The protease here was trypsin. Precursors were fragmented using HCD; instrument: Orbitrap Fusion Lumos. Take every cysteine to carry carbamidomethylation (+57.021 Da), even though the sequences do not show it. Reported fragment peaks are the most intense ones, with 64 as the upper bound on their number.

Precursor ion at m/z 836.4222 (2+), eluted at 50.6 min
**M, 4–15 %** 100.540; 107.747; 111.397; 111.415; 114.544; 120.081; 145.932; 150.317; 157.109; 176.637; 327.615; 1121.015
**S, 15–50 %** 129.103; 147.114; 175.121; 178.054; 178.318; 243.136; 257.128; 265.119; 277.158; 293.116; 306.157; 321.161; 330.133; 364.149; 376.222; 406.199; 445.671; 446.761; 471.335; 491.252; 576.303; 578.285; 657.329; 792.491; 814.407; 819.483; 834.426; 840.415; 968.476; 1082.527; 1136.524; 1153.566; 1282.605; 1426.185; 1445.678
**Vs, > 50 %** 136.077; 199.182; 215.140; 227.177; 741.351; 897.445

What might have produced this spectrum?
ILYEANAGVYSDTQK - 99%

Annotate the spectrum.
mz,ion
129.103,y_1-H2O
136.077,Imm-Y
147.114,y_1
199.182,a_2
227.177,b_2
257.128,internal-ANA
265.119,internal-YE-CO
277.158,internal-LY
293.116,internal-YE
376.222,y_3
406.199,internal-LYE
491.252,y_4
578.285,y_5
741.351,y_6
814.407,b_8-H2O
840.415,y_7
897.445,y_8
968.476,y_9
1082.527,y_10
1136.524,y_11-NH3
1153.566,y_11
1282.605,y_12
1445.678,y_13

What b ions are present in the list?
b2.

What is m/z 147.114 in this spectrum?
Peak at m/z 147.114, assigned y_1: the last residue (K), charge 1+.